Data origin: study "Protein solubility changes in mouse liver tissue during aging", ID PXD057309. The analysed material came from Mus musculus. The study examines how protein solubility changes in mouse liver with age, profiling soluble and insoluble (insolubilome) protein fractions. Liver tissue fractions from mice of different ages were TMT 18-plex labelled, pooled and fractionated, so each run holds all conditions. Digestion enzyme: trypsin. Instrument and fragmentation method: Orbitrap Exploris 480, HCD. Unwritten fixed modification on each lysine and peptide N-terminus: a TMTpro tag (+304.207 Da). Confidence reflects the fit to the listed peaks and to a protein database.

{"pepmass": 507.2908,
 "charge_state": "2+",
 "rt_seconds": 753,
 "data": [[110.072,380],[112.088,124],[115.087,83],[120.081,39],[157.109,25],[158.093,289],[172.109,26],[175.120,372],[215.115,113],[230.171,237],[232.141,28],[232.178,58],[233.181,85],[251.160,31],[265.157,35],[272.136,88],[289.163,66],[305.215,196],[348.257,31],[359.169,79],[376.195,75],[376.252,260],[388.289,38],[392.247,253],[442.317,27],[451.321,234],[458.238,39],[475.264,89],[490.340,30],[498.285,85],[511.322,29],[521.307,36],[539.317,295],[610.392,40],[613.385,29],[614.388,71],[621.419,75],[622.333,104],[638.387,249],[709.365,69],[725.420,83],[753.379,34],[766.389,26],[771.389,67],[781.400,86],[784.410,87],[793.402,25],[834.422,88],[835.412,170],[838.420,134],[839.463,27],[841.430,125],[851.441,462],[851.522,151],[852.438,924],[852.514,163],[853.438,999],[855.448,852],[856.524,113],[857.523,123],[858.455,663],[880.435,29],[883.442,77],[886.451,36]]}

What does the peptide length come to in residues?
The peptide is 7 residues long.

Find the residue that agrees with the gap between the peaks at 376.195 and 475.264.
A gap of 99.069 fits valine (V), residue mass 99.068.

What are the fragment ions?
112.09: imm R-17 | 120.08: imm F | 157.11: y1-18 | 158.09: y1-17 | 175.12: y1 | 215.12: y2-17 | 232.14: y2 | 272.14: y3-17 | 289.16: y3 | 305.22: whole tag | 359.17: y4-17 | 376.20: y4 | 392.25: b1 | 458.24: y5-17 | 475.26: y5 | 498.29: prec-18^2 | 511.32: a2 | 521.31: b2-18 | 539.32: b2 | 610.39: a3 | 622.33: y6 | 638.39: b3 | 725.42: b4 | 839.46: b6

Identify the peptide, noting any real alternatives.
SFVSGGR (99%)